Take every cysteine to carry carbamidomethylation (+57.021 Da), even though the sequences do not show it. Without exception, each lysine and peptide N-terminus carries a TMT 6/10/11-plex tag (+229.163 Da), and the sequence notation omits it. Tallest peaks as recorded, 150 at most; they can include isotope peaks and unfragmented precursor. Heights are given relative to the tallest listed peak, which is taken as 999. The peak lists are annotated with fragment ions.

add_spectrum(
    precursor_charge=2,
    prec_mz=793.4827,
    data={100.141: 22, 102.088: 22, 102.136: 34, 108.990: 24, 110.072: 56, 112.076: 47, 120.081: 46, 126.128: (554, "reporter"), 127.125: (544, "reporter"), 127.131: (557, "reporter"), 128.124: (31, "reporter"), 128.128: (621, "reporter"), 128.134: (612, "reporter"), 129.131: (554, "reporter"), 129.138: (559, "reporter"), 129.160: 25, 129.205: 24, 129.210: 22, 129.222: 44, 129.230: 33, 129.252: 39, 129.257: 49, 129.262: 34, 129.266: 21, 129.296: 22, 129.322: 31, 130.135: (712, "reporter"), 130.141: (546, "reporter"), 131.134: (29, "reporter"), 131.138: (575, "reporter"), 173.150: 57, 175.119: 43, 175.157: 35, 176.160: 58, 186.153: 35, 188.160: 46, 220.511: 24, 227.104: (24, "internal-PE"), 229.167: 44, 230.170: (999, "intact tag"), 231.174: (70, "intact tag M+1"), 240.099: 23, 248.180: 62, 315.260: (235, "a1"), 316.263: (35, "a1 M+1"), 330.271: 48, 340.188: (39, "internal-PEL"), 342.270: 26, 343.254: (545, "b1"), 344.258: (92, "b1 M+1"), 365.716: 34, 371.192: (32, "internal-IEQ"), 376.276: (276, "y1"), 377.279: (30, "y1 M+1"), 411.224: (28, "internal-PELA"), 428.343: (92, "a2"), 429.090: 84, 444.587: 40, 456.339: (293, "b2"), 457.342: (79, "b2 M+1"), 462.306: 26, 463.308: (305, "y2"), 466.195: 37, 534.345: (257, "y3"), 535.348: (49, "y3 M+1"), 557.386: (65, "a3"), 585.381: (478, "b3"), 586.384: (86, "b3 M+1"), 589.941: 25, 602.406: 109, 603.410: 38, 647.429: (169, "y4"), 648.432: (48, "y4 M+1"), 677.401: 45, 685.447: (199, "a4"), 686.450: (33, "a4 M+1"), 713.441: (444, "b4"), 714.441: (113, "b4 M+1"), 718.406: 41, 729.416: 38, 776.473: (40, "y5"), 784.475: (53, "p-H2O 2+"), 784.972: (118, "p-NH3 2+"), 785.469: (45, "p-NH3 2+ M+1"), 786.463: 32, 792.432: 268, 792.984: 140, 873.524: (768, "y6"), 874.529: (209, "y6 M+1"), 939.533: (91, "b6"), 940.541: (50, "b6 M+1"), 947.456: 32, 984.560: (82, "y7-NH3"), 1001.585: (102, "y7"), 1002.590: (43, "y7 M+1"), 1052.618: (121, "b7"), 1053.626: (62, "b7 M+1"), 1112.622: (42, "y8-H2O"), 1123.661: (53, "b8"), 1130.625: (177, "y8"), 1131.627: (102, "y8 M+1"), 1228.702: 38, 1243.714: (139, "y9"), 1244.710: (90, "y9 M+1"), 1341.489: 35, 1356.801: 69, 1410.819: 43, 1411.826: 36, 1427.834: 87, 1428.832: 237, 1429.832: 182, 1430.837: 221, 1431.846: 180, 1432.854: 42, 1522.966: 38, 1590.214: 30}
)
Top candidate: LIEQPELASK (prob. 0.99)
Share of listed intensity explained: 80% | Bond coverage: 9 of 9 | Protein: Dihydrofolate reductase (Dhfr, Q920D2) | Position in protein: 100-109 | Protein's organism: Rattus norvegicus | Precursor neutral mass: 1584.951 Da | Order not shown by the fragments: none

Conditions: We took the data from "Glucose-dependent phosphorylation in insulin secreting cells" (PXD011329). The sample comes from Rattus norvegicus. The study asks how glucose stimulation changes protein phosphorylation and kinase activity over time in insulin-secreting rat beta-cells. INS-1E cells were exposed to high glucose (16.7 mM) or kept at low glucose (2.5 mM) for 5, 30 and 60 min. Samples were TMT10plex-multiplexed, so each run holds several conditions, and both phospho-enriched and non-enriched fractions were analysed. RIPA lysis, TCEP reduction, iodoacetamide alkylation, methanol/chloroform precipitation, trypsin/LysC digestion, TMT10plex labelling and pooling, TiO2 phosphopeptide enrichment; nano RP-LC MS/MS on an LTQ Orbitrap Elite with C18 PepMap columns. Sample conditions: strain: INS-1E; material: cell lysate; medium: Krebs-Ringer bicarbonate HEPES buffer; multiplexed conditions: high glucose 16.7 mM and low glucose 2.5 mM at 5, 30 and 60 min. Digestion: trypsin. Acquisition instrument: LTQ Orbitrap Elite.